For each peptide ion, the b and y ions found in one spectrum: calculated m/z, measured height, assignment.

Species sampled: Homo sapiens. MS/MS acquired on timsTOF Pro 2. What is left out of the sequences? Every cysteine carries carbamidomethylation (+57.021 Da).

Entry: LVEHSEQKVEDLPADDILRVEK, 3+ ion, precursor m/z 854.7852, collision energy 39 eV
240.134 = 47% (b4++) | 276.155 = 23% (y2) | 342.202 = 44% (b3) | 436.764 = 20% (y7++) | 479.261 = 52% (b4) | 525.783 = 66% (b9++) | 531.325 = 18% (y4) | 578.322 = 100% (y10++) |
590.304 = 23% (b10++) | 634.864 = 41% (y11++) | 644.409 = 9% (y5) | 647.817 = 74% (b11++) | 695.336 = 18% (b6) | 704.359 = 80% (b12++) | 752.886 = 19% (b13++) | 756.899 = 52% (y13++) |
757.493 = 47% (y6) | 788.404 = 47% (b14++) | 806.433 = 64% (y14++) | 823.394 = 16% (b7) | 845.918 = 44% (b15++) | 870.481 = 8% (y15++) | 872.520 = 34% (y7) | 934.510 = 29% (y16++) |
987.547 = 26% (y8) | 1042.547 = 59% (y18++) | 1058.584 = 40% (y9) | 1111.077 = 8% (y19++) | 1155.637 = 24% (y10) | 1179.600 = 31% (b10) | 1268.721 = 8% (y11) | 1294.627 = 21% (b11) |
1383.748 = 11% (y12) | 1407.711 = 60% (b12) | 1512.790 = 27% (y13) | 1575.801 = 17% (b14)

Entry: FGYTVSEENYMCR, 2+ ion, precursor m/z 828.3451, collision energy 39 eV
205.097 = 99% (b2) | 335.150 = 63% (y2) | 368.160 = 93% (b3) | 466.190 = 80% (y3) | 469.208 = 44% (b4) | 568.277 = 14% (b5) | 629.253 = 30% (y4) | 655.309 = 29% (b6) |
743.296 = 64% (y5) | 784.351 = 69% (b7) | 872.339 = 73% (y6) | 1001.382 = 49% (y7) | 1088.414 = 71% (y8) | 1187.482 = 59% (y9) | 1190.500 = 100% (b10) | 1288.530 = 46% (y10) |
1321.541 = 16% (b11)

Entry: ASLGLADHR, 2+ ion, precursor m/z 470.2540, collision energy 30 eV
312.178 = 83% (y2) | 329.182 = 23% (b4) | 427.205 = 52% (y3) | 498.242 = 35% (y4) | 611.326 = 25% (y5) | 668.347 = 100% (y6) | 781.432 = 31% (y7)

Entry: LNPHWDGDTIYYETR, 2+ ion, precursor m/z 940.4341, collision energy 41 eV
276.167 = 100% (y2) | 325.187 = 95% (b3) | 405.209 = 72% (y3) | 462.246 = 27% (b4) | 568.273 = 31% (y4) | 648.325 = 33% (b5) | 731.336 = 12% (y5) | 763.352 = 12% (b6) |
844.420 = 14% (y6) | 935.401 = 27% (b8) | 945.468 = 37% (y7) | 1060.495 = 28% (y8) | 1117.516 = 12% (y9) | 1232.543 = 65% (y10) | 1312.596 = 24% (b11) | 1418.622 = 27% (y11) |
1604.702 = 57% (b13)